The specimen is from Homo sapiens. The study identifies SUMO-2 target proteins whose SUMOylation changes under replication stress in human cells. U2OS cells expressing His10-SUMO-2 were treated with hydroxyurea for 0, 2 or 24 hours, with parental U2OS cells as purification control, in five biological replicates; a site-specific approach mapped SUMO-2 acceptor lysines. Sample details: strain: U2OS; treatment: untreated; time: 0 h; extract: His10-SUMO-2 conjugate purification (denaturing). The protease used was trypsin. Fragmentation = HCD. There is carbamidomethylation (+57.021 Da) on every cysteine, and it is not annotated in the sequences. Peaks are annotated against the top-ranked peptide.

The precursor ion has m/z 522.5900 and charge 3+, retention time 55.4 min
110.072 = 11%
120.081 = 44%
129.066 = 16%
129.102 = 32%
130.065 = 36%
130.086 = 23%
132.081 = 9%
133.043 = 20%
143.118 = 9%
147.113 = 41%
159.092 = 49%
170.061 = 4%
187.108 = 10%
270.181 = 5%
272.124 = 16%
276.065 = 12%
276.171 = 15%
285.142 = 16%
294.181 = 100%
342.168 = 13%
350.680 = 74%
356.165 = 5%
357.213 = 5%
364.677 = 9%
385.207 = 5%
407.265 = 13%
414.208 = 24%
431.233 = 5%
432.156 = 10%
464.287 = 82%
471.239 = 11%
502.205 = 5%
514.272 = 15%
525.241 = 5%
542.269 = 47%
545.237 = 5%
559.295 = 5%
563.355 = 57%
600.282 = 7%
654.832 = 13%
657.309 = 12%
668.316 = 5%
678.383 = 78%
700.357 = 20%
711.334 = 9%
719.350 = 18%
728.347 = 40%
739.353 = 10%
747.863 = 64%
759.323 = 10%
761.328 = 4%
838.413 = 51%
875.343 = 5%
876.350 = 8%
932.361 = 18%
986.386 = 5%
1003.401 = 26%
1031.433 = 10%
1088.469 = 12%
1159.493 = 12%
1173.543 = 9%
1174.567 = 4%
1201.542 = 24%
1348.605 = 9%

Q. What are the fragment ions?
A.
ion	m/z
y1+	147.113
y2+	294.181
y3+	407.265
y4+	464.287
y5+	563.355
y6+	678.383
y7+	838.413
y10++	654.832
y11++	719.350
y12++	747.863
b2+	129.066
b4+	414.208
b5+	542.269
b6+	728.347
b6++	364.677
b8+	1003.401
b8++	502.205
b10+	1159.493
y1-H2O+	129.102
y1-NH3+	130.086
y2-H2O+	276.171
y12-NH3++	739.353
b5-NH3+	525.241
b6-NH3++	356.165
b8-NH3+	986.386
a5+	514.272
a6+	700.357
internal VGI	270.181
internal DVG	272.124
internal CD	276.065
internal DVGI	385.207
internal CDVG	432.156
Imm-F	120.081
Imm-C(cam)	133.043
Imm-W	159.092

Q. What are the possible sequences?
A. AGERQWCDVGIFK 0.99

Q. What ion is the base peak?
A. At m/z 294.181 the ion is y2+, which denotes the last 2 residues (FK), charge 1+.